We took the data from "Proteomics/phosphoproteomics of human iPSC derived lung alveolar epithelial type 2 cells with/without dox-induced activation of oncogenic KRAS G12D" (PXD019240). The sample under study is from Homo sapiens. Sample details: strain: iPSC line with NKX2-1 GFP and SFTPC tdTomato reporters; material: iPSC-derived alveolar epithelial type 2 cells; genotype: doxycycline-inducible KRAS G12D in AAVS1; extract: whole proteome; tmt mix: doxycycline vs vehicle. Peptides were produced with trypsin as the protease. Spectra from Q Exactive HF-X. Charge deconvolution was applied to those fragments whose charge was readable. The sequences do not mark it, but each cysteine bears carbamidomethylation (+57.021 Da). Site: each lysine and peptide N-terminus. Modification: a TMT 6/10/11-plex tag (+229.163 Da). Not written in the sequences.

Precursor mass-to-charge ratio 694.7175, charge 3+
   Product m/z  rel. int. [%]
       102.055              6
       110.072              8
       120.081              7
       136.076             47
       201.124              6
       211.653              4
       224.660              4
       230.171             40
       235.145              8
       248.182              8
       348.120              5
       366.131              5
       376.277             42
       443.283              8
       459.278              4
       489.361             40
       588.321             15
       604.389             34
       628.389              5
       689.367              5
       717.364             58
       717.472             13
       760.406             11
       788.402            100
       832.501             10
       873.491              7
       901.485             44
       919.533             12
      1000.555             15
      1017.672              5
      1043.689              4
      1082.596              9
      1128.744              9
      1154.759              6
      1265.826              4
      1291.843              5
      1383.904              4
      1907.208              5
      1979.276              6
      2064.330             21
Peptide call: AGTEEAIVYSDIDLK
Chance of being right: 0.99
Elemental formula: C87[13C]8H154N18[15N]2O31
Precursor error: +0.4 ppm
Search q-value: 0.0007
Source protein: Omega-amidase NIT2 (NIT2, Q9NQR4)
Protein positions: 235-249
Neutral mass: 2081.131 Da
Stretches of unproven order: A1-T3
Labelled peaks: 102.055 is imm E | 136.076 is imm Y | 230.171 is cleaved tag | 348.120 is YSD-H2O internal | 366.131 is YSD internal | 376.277 is y1 | 459.278 is b3 | 489.361 is y2 | 588.321 is b4 | 604.389 is y3 | 689.367 is a5 | 717.364 is b5 | 717.472 is y4 | 760.406 is a6 | 788.402 is b6 | 832.501 is y5 | 873.491 is a7 | 901.485 is b7 | 919.533 is y6 | 1000.555 is b8 | 1082.596 is y7